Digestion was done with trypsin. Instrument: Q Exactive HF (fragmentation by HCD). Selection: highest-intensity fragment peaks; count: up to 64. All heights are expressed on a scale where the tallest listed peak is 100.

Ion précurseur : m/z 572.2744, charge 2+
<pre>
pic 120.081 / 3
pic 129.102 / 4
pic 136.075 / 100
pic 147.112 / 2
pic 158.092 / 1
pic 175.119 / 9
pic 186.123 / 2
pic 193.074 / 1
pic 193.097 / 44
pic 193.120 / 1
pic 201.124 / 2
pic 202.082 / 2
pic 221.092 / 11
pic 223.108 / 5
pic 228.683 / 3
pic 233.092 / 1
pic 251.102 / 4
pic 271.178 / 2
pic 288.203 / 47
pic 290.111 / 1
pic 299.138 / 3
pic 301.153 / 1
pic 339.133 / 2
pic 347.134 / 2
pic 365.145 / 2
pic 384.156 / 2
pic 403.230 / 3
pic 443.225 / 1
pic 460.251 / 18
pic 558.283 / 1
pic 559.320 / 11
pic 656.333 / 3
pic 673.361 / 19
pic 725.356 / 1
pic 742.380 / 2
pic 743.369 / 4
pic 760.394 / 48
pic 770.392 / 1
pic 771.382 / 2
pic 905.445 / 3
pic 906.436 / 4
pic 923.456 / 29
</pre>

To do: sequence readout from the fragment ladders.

A neutral mass of 1142.534 Da follows from the precursor at m/z 572.2744 with charge 2+.

For the y series, read from the C-terminus and start from water plus a proton (19.018):
y1 175.119: +156.101 = R
y2 288.203: +113.084 = L/I
y3 403.230: +115.027 = D
y4 460.251: +57.021 = G
y5 559.320: +99.069 = V
y6 673.361: +114.041 = N
y7 760.394: +87.033 = S
y8 923.456: +163.062 = Y
What is left from the last y ion to MH+: 220.09 = a gap that fits G + Y (order open)

Reading the b ions from the N-terminus, with a proton (1.007) as the start:
b2 221.092: +220.085 = a gap that fits G + Y (order open)
b3 384.156: +163.064 = Y

From these steps alone: <gap 220.085>YSNVGDLR. Read L as L or I.

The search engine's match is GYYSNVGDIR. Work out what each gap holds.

220.085 = GY (calculated 220.085)
Its calculated mass is 1142.536 Da, and the precursor gives 1142.534.

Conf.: 99%
Marked peaks: 175.119 -> y1; 288.203 -> y2; 403.230 -> y3; 460.251 -> y4; 559.320 -> y5; 673.361 -> y6; 760.394 -> y7; 923.456 -> y8; 221.092 -> b2; 384.156 -> b3; 158.092 -> y1-NH3; 271.178 -> y2-NH3; 443.225 -> y4-NH3; 656.333 -> y6-NH3; 742.380 -> y7-H2O; 743.369 -> y7-NH3; 905.445 -> y8-H2O; 906.436 -> y8-NH3; 193.097 -> a2; 202.082 -> int. SN; 223.108 -> int. YS-CO; 233.092 -> int. YS-H2O; 251.102 -> int. YS; 301.153 -> int. SNV; 347.134 -> int. YSN-H2O; 365.145 -> int. YSN; 136.075 -> imm(Y)